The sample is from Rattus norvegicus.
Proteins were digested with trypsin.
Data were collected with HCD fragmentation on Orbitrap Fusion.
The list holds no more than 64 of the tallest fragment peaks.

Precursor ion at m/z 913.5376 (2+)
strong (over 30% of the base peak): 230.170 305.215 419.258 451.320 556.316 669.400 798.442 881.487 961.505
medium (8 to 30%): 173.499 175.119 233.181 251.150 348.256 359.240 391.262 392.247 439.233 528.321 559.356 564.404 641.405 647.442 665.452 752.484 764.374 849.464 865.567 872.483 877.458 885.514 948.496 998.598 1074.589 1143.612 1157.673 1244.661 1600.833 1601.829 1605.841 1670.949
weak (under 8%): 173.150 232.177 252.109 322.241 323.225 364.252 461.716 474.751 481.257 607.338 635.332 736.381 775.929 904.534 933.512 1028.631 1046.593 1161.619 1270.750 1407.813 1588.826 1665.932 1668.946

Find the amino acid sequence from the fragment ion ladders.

Given a precursor m/z of 913.5376 and a charge of 2+, the neutral mass equals 1825.061 Da.

y series | from C-terminus | start H2O + H+ (19.018):
y1 451.320: +432.302 = K(+304.21)
y2 564.404: +113.084 = L/I
y3 665.452: +101.048 = T
y4 752.484: +87.032 = S
y5 865.567: +113.083 = L/I
y6 1028.631: +163.064 = Y
y7 1157.673: +129.042 = E
y8 1270.750: +113.077 = L/I
y9 1407.813: +137.063 = H
Step from the last y ion to MH+: 418.25 = N with the terminal +304.21

Beginning at a proton (1.007), read the b ions from the N-terminus:
b1 419.258: +418.251 = N with the terminal +304.21
b2 556.316: +137.058 = H
b3 669.400: +113.084 = L/I
b4 798.442: +129.042 = E
b5 961.505: +163.063 = Y
b6 1074.589: +113.084 = L/I
b7 1161.619: +87.030 = S
Last b ion to whole peptide (MH+, less water): 646.44 = a stretch of undetermined residues

The spectrum matches (tmtpro)-NHLEYLSTLK(tmtpro), whose calculated mass is 1825.059 Da. Note that the steps do not separate L from I.

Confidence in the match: secure
Annotation:
y1 451.320
b2 556.316
b1 419.258
b4 798.442
b5 961.505
cleaved tag 305.215
b3 669.400
y4 752.484
b6 1074.589
a2 528.321
y2 564.404
y3 665.452
a3 641.405
y5 865.567
y3-H2O 647.442
int HL 251.150
y7 1157.673
b8-H2O 1244.661
b7-H2O 1143.612
a1 391.262
b7 1161.619
a6 1046.593
y9 1407.813
a5 933.512
y8 1270.750
y6 1028.631
precursor-H2O^2+ 904.534
b5^2+ 481.257